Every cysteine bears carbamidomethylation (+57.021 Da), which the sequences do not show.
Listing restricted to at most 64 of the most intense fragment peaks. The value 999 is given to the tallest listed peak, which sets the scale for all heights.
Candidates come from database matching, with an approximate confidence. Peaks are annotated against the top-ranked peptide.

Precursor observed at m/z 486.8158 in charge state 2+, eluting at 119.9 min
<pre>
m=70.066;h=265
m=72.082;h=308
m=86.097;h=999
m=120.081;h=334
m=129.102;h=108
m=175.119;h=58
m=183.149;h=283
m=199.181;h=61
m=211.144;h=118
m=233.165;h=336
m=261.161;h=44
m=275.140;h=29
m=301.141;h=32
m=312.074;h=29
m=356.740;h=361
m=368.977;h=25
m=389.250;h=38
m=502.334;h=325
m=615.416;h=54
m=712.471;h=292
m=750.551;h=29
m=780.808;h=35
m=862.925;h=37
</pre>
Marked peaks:
  175.119 y1 +R
  389.250 y3 +TI
  502.334 y4 +I
  615.416 y5 +I
  712.471 y6 +P
  356.740 y6++
  261.161 b2 +IF
  233.165 a2
  183.149 int(PI-CO)
  211.144 int(PI)
  70.066 immonium P
  86.097 immonium L/I
  120.081 immonium F
Interpretation: IFPIITIR
Confidence: 99%
Could also be: none in contention
Mods: none
Elemental formula: C48H81N11O10
Error: +0.3 ppm
Share of listed intensity explained: 84%
Measured neutral mass: 971.617 Da

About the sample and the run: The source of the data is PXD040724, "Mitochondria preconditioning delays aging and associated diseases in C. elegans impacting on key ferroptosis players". Species sampled: Caenorhabditis elegans. Digestion protease: trypsin. The instrument in this experiment was Q Exactive.